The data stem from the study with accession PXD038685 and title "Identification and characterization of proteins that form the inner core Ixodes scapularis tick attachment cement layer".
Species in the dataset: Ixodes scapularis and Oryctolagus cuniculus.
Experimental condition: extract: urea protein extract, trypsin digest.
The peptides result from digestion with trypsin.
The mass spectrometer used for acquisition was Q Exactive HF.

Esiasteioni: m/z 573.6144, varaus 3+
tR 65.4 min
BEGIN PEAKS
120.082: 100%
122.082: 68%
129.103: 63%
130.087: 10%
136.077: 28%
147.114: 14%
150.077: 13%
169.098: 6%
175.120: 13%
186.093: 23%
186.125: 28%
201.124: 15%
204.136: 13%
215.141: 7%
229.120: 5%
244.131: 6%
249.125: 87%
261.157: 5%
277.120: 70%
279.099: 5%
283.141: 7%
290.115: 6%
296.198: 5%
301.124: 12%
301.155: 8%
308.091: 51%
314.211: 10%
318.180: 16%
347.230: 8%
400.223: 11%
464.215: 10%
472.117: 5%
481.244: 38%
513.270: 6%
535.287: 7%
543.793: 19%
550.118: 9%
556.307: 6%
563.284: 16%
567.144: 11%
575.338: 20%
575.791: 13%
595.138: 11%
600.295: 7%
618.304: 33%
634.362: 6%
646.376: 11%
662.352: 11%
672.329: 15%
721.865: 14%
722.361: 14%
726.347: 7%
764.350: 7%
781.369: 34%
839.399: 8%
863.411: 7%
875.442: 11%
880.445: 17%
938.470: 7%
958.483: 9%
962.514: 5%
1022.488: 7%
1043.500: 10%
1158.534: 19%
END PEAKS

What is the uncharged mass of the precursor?
1717.821 Da = 3 × (m/z − 1.00728).

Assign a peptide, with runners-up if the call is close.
{"FEVGKDYVYHYNGK": "confident, 99%"}

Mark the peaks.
{"Imm-F": 120.08, "y1-H2O": 129.10, "y1-NH3": 130.09, "Imm-Y": 136.08, "y1": 147.11, "y2-H2O": 186.13, "int(EV-CO)": 201.12, "y2": 204.14, "int(EV)": 229.12, "int(KD)": 244.13, "a2": 249.13, "b2": 277.12, "int(DY)": 279.10, "y3-NH3": 301.16, "y3": 318.18, "int(VGKD)": 400.22, "y4-NH3": 464.22, "y4": 481.24, "y5": 618.30, "y11^2": 672.33, "y12^2": 721.87, "y12^2 isotope": 722.36, "y6-NH3": 764.35, "y6": 781.37, "b7": 839.40, "y7-NH3": 863.41, "y7": 880.45, "b8": 938.47, "y8": 1043.50, "y9": 1158.53}

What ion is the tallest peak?
Peak at m/z 120.082, assigned Imm-F: the immonium ion of phenylalanine.

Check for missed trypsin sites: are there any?
1 (after K5).

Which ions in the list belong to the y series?
y1, y2, y3, y4, y5, y6, y7, y8, y9, y11 and y12.

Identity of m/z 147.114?
The ion y1 gives the peak at m/z 147.114; it corresponds to the last residue (K), charge 1+.